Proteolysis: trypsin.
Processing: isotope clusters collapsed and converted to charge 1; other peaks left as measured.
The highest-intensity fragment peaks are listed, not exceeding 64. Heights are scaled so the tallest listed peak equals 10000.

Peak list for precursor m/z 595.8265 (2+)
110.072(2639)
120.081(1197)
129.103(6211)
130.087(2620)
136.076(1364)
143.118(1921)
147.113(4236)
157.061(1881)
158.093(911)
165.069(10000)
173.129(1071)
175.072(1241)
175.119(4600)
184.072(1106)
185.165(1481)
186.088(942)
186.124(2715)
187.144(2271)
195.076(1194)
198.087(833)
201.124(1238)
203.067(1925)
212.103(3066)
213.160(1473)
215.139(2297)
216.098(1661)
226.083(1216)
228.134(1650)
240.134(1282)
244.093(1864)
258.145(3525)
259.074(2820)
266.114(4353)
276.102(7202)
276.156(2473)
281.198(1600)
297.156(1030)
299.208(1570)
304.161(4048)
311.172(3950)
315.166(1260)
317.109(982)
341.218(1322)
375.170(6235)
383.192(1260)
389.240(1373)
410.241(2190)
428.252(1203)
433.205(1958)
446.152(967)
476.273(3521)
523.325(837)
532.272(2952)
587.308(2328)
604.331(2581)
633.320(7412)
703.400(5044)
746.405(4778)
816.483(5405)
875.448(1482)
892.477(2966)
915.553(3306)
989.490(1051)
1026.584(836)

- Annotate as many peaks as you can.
  129.103 y1-H2O; 130.087 y1-NH3; 147.113 y1; 212.103 b2-CH4SO; 258.145 y2-H2O; 259.074 b2-NH3; 276.102 b2; 276.156 y2; 297.156 VQS-H2O internal; 311.172 b3-CH4SO; 315.166 VQS internal; 341.218 QVI internal; 375.170 b3; 389.240 y3; 428.252 IVQS internal; 476.273 y4; 523.325 b5-CH4SO; 587.308 precursor-NH3++; 604.331 y5; 703.400 y6; 816.483 y7; 915.553 y8; 1026.584 y9-NH3

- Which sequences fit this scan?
  M[+15.9949]QVIVQSIEK (almost certain)

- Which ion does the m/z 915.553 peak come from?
  The ion y8 accounts for m/z 915.553: the last 8 residues (VIVQSIEK), charge 1+.

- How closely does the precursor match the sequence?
  Compared with the calculated m/z (595.8261), the error amounts to +0.7 ppm.

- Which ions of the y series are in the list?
  y1, y2, y3, y4, y5, y6, y7 and y8.

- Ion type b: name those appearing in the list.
  b2 and b3.